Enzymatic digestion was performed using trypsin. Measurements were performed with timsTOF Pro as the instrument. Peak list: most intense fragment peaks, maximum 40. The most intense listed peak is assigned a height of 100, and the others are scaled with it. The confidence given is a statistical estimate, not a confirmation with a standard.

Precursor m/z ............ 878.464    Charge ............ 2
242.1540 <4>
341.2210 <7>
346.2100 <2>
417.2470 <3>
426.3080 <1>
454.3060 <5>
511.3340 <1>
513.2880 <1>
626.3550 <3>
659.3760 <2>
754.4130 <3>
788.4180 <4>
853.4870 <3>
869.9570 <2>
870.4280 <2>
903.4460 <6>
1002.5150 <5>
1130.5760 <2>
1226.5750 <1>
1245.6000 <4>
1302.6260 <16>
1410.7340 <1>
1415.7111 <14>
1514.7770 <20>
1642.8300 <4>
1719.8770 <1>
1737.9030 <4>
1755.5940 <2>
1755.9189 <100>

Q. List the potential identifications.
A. LQVIGDQVDEELAAQK
Reliability: very strong

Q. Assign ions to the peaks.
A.
346.2100 y3
417.2470 y4
659.3760 y6
788.4180 y7
903.4460 y8
1002.5150 y9
1130.5760 y10
1245.6000 y11
1302.6260 y12
1415.7111 y13
1514.7770 y14
1642.8300 y15
242.1540 b2
341.2210 b3
454.3060 b4
626.3550 b6
754.4130 b7
853.4870 b8
1410.7340 b13
426.3080 a4
869.9570 prec-NH3++
1755.9189 prec

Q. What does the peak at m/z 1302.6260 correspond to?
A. For m/z 1302.6260, the assignment is y12: the last 12 residues (GDQVDEELAAQK), charge 1+.